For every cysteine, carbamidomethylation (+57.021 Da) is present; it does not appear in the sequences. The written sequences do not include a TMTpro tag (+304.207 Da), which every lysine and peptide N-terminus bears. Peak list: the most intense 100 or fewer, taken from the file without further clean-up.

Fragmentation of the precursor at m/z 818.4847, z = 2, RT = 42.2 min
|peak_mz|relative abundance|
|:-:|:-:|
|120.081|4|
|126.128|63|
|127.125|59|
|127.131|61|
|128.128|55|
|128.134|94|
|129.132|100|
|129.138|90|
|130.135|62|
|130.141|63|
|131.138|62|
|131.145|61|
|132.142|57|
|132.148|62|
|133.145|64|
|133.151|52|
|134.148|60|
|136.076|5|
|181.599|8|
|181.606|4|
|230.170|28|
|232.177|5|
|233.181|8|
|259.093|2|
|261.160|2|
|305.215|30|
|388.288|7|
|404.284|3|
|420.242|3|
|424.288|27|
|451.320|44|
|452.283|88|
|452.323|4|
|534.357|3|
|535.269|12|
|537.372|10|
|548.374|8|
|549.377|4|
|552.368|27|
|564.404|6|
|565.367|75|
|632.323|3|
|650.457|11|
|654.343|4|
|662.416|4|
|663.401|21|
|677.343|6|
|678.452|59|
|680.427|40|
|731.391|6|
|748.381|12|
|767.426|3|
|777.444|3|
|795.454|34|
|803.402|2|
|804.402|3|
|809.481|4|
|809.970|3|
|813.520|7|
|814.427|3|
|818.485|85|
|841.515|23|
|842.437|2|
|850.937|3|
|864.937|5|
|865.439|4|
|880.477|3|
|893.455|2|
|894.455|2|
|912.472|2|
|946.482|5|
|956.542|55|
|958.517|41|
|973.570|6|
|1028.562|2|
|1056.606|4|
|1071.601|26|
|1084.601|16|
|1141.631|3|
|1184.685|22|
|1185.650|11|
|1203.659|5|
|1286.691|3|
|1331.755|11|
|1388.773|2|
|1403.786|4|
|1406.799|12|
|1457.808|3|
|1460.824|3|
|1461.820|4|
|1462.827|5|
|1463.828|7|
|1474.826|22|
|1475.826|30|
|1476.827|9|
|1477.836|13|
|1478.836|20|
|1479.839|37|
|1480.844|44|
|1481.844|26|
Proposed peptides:
  FLLYDQTK - 0.99
Mass error: +1.2 ppm
Share of listed intensity explained: 81%
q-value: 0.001
Source protein: Polymerase delta-interacting protein 2 (Poldip2, Q91VA6)
Protein positions: 200-207
Protein's organism: Mus musculus
Observed mass: 1634.955 Da
Assigned peaks:
m/z 120.081: imm F
m/z 126.128: reporter ion
m/z 127.125: reporter ion
m/z 127.131: reporter ion
m/z 128.128: reporter ion
m/z 128.134: reporter ion
m/z 129.132: reporter ion
m/z 129.138: reporter ion
m/z 130.135: reporter ion
m/z 130.141: reporter ion
m/z 131.138: reporter ion
m/z 131.145: reporter ion
m/z 132.142: reporter ion
m/z 132.148: reporter ion
m/z 133.145: reporter ion
m/z 133.151: reporter ion
m/z 134.148: reporter ion
m/z 136.076: imm Y
m/z 305.215: intact tag
m/z 424.288: a1
m/z 451.320: y1
m/z 452.283: b1
m/z 452.323: y1 13C
m/z 534.357: y2-H2O
m/z 537.372: a2
m/z 552.368: y2
m/z 565.367: b2
m/z 650.457: a3
m/z 662.416: y3-H2O
m/z 663.401: y3-NH3
m/z 678.452: b3
m/z 680.427: y3
m/z 777.444: y4-H2O
m/z 795.454: y4
m/z 809.481: precursor-H2O++
m/z 809.970: precursor-NH3++
m/z 813.520: a4
m/z 818.485: precursor++
m/z 841.515: b4
m/z 956.542: b5
m/z 958.517: y5
m/z 1056.606: a6
m/z 1071.601: y6
m/z 1084.601: b6
m/z 1184.685: y7
m/z 1185.650: b7

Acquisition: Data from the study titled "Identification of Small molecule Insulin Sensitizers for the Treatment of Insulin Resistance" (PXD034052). The origin of the sample is Mus musculus. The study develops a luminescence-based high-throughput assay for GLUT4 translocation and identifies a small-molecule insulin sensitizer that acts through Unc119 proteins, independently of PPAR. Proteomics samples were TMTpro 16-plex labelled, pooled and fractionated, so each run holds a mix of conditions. Experimental condition: multiplex: pooled TMTpro-16plex channels of mixed experimental conditions. Enzymatic digestion was performed using trypsin. Recorded with HCD fragmentation (instrument: Orbitrap Eclipse).